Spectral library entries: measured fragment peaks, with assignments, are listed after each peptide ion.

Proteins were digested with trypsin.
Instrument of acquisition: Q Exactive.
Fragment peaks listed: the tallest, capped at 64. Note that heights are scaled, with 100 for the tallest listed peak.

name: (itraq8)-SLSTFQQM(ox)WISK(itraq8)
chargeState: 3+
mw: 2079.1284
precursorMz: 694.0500
masses: [101.071, 110.072, 129.066, 130.065, 132.080, 136.075, 141.102, 142.038, 143.100, 145.109, 147.107, 159.091, 165.117, 166.101, 175.118, 188.110, 195.076, 201.183, 205.190, 215.120, 219.193, 233.132, 239.115, 240.097, 259.094, 261.099, 272.175, 276.132, 305.211, 306.159, 308.156, 320.164, 334.122, 344.164, 362.232, 374.231, 392.243, 411.735, 418.290, 451.317, 490.289, 491.228, 505.326, 537.347, 538.349, 548.794, 573.325, 574.339, 590.320, 591.335, 592.351, 622.317, 651.430, 675.399, 704.418, 822.466, 837.505, 840.468, 968.529, 980.529, 1096.581, 1126.615, 1127.630, 1243.616]
heights: [21, 6, 4, 14, 7, 6, 23, 5, 17, 18, 23, 73, 5, 5, 5, 13, 7, 52, 6, 5, 39, 12, 5, 6, 30, 82, 6, 7, 18, 7, 6, 6, 5, 12, 6, 12, 21, 7, 5, 33, 15, 13, 18, 5, 100, 5, 5, 16, 8, 15, 22, 7, 42, 22, 19, 12, 17, 18, 31, 12, 14, 6, 7, 6]
annotation: ["imm Q", null, null, null, null, null, null, null, null, null, null, "imm W", null, null, null, null, null, null, null, null, null, null, null, null, null, null, null, "internal FQ", "whole tag", null, null, null, "internal M(ox)W", null, null, null, "b1", null, null, "y1", null, null, "b2", null, "y2", null, null, "b3-H2O", null, null, "b3", null, "y3", "b4-H2O", null, "b5-H2O", "y4", "b5", "b6", null, "b7", null, null, "b8"]
ID confidence: 99%

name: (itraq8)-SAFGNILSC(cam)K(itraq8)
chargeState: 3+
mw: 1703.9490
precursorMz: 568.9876
masses: [104.053, 105.066, 110.072, 133.043, 136.075, 139.086, 143.101, 145.099, 145.109, 147.108, 149.116, 159.092, 161.110, 162.094, 163.098, 163.111, 165.117, 166.101, 172.071, 175.119, 183.113, 201.123, 201.182, 203.182, 205.190, 219.192, 221.193, 223.200, 233.131, 305.208, 306.174, 323.220, 328.102, 362.232, 374.229, 392.241, 435.282, 445.268, 447.748, 451.313, 463.275, 481.780, 582.347, 610.345, 611.342, 667.366, 698.374, 753.406, 780.410, 781.408, 783.404, 811.455, 866.489, 894.497]
heights: [3, 13, 18, 8, 13, 4, 21, 4, 16, 4, 4, 3, 4, 2, 3, 2, 2, 11, 4, 5, 2, 7, 21, 9, 9, 25, 4, 8, 3, 16, 4, 3, 3, 2, 8, 17, 4, 5, 4, 43, 32, 3, 3, 19, 24, 25, 39, 4, 8, 100, 8, 12, 3, 16]
annotation: [null, null, null, "imm C(cam)", null, null, null, null, null, null, null, null, null, null, null, null, null, null, "internal GN", null, "internal LS-H2O", "internal LS", null, null, null, null, null, null, null, "whole tag", "y2(2+)", null, null, null, null, "b1", "a2", "b2-H2O", null, "y1", "b2", null, "a3", "b3", "y2", "b4", "y3", null, null, "b5", null, "y4", "a6", "b6"]
ID confidence: 99%